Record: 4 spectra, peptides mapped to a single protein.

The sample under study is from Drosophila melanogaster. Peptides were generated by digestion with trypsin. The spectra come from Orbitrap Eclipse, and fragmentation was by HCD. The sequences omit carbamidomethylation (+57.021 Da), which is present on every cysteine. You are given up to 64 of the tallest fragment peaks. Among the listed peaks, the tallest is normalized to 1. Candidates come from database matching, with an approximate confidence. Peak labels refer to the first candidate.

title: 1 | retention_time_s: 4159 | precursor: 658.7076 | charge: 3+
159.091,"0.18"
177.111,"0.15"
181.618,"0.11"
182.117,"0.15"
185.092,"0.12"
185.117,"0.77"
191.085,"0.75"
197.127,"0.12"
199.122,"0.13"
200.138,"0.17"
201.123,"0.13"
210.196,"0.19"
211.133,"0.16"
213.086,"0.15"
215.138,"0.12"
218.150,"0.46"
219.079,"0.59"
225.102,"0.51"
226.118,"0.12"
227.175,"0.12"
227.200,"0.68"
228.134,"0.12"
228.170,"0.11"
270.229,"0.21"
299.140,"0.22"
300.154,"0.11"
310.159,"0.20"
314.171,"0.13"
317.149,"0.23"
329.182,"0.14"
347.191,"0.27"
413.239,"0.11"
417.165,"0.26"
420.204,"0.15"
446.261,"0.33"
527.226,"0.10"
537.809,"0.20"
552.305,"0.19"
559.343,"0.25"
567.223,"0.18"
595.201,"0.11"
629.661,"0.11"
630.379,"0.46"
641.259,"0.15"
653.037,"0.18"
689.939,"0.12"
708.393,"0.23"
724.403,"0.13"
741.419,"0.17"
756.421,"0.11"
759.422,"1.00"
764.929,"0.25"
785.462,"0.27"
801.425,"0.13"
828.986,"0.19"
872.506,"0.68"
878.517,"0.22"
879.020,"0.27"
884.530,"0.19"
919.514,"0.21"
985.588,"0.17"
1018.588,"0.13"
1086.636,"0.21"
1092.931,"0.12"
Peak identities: [(218.150, "y2"), (347.191, "y3"), (446.261, "y4"), (559.343, "y5"), (630.379, "y6"), (759.422, "y7"), (872.506, "y8"), (985.588, "y9"), (1086.636, "y10"), (828.986, "y14^2"), (878.517, "y15^2"), (219.079, "b2"), (708.393, "b12^2"), (764.929, "b13^2"), (200.138, "y2-18"), (201.123, "y2-17"), (329.182, "y3-18"), (741.419, "y7-18"), (756.421, "b13-17^2"), (191.085, "a2"), (197.127, "int(TL-18)"), (215.138, "int(TL)"), (227.175, "int(LI)"), (228.170, "int(VK)"), (300.154, "int(VEA)"), (314.171, "int(IEA)"), (413.239, "int(EAIV)"), (159.091, "immonium W"), (879.020, "y15^2 13C")]
Assignment: SMVKKWQTLIEAIVEAK
Estimated confidence: confident

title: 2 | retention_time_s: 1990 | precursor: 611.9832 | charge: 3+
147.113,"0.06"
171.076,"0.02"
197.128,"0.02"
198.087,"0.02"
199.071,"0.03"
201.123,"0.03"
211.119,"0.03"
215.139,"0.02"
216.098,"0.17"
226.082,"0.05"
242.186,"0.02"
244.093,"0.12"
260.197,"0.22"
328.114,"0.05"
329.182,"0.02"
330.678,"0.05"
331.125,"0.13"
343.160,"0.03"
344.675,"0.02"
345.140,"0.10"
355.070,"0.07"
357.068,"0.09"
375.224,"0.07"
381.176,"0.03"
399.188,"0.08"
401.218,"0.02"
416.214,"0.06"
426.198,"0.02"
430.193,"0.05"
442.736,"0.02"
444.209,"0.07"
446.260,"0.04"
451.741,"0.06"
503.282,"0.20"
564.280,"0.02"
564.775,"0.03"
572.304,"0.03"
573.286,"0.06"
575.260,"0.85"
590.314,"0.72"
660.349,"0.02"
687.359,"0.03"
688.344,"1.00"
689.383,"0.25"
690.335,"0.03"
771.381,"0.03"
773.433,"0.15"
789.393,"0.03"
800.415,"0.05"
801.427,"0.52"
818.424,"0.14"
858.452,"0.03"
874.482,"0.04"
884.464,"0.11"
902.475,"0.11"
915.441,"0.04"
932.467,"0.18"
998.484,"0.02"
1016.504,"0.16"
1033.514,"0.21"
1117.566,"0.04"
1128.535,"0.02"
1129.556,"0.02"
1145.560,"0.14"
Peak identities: [(147.113, "y1"), (260.197, "y2"), (375.224, "y3"), (446.260, "y4"), (503.282, "y5"), (590.314, "y6"), (689.383, "y7"), (818.424, "y8"), (932.467, "y9"), (1033.514, "y10"), (575.260, "b5"), (688.344, "b6"), (344.675, "b6^2"), (801.427, "b7"), (401.218, "b7^2"), (902.475, "b8"), (451.741, "b8^2"), (1145.560, "b10"), (573.286, "b10^2"), (242.186, "y2-18"), (572.304, "y6-18"), (800.415, "y8-18"), (915.441, "y9-17"), (211.119, "b2-17"), (884.464, "b8-18"), (442.736, "b8-18^2"), (1128.535, "b10-17"), (564.280, "b10-18^2"), (564.775, "b10-17^2"), (660.349, "a6"), (773.433, "a7"), (874.482, "a8"), (1117.566, "a10"), (197.128, "int(IT-18)"), (198.087, "int(TN-18)"), (215.139, "int(IT)"), (216.098, "int(TN)"), (226.082, "int(NE-18)"), (244.093, "int(NE)"), (329.182, "int(ITN)"), (331.125, "int(SGAD)"), (343.160, "int(NEV)"), (345.140, "int(TNE)"), (430.193, "int(NEVS)"), (444.209, "int(TNEV)")]
Assignment: ARMTDIITNEVSGADLK
Estimated confidence: confident

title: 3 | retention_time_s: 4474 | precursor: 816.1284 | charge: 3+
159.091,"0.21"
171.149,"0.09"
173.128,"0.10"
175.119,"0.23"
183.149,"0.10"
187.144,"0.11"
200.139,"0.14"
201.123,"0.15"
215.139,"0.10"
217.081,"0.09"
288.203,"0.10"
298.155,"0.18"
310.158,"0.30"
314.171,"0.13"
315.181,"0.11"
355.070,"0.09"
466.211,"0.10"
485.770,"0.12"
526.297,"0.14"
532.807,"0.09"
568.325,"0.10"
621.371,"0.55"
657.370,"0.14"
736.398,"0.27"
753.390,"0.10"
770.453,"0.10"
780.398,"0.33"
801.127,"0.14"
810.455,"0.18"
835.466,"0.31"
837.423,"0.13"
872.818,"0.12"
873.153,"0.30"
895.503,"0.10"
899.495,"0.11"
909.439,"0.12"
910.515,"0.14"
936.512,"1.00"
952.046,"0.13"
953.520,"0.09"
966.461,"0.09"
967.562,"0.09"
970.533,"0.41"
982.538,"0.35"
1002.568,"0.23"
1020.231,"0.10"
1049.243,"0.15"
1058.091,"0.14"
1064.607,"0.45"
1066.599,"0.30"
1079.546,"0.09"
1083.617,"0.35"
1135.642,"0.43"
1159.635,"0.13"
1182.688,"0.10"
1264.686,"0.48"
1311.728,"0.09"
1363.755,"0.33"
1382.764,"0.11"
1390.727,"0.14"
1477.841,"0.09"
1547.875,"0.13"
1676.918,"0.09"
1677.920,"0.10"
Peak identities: [(175.119, "y1"), (288.203, "y2"), (621.371, "y5"), (736.398, "y6"), (835.466, "y7"), (936.512, "y8"), (1064.607, "y9"), (532.807, "y9^2"), (1135.642, "y10"), (568.325, "y10^2"), (1264.686, "y11"), (1363.755, "y12"), (1547.875, "y14"), (1676.918, "y15"), (895.503, "y16^2"), (952.046, "y17^2"), (1002.568, "y18^2"), (1066.599, "y19^2"), (1159.635, "y20^2"), (315.181, "b2"), (657.370, "b5"), (770.453, "b6"), (899.495, "b7"), (970.533, "b8"), (485.770, "b8^2"), (1083.617, "b9"), (1182.688, "b10"), (1311.728, "b11"), (1382.764, "b12"), (1058.091, "y19-17^2"), (298.155, "b2-17"), (810.455, "parent-17^3"), (173.128, "int(TV-28)"), (187.144, "int(TL-28)"), (200.139, "int(AK)"), (201.123, "int(TV)"), (215.139, "int(TL)"), (314.171, "int(IEA)"), (159.091, "immonium W"), (1677.920, "y15 13C")]
Assignment: KWQTLIEAIVEAKTVDGYLLR
Estimated confidence: confident

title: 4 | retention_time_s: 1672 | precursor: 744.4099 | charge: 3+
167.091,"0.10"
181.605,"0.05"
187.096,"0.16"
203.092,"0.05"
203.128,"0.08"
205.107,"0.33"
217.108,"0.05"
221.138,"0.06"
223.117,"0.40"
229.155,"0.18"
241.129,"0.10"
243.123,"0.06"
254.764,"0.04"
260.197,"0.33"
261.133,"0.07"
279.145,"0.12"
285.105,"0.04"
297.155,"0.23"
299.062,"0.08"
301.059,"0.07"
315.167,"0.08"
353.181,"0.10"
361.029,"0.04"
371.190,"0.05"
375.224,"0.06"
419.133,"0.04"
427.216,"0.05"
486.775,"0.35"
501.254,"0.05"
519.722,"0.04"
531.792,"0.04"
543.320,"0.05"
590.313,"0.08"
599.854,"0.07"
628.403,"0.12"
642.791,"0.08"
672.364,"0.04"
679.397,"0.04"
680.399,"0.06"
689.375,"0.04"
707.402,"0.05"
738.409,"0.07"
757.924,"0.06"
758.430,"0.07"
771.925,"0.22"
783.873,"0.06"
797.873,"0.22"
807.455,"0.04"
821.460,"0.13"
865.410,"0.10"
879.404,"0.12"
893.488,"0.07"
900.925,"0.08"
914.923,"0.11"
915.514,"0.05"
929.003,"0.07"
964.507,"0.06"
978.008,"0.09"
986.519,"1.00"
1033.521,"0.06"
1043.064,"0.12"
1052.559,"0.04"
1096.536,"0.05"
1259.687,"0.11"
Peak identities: [(260.197, "y2"), (375.224, "y3"), (590.313, "y6"), (689.375, "y7"), (1033.521, "y10"), (1259.687, "y12"), (486.775, "b8^2"), (543.320, "b9^2"), (599.854, "b10^2"), (707.402, "b12^2"), (771.925, "b13^2"), (821.460, "b14^2"), (893.488, "b16^2"), (929.003, "b17^2"), (986.519, "b18^2"), (1043.064, "b19^2"), (672.364, "y7-17"), (978.008, "b18-17^2"), (738.409, "parent-18^3"), (315.167, "int(VSGA)")]
Assignment: KIRARMTDIITNEVSGADLK
Estimated confidence: confident

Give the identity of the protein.
Small ribosomal subunit protein eS1 (RpS3A, P55830).

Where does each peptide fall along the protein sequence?
SMVKKWQTLIEAIVEAK (115-131), KWQTLIEAIVEAKTVDGYLLR (119-139), KIRARMTDIITNEVSGADLK (166-185), ARMTDIITNEVSGADLK (169-185).

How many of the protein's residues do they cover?
Covered: 45 of 268 residues = 17%.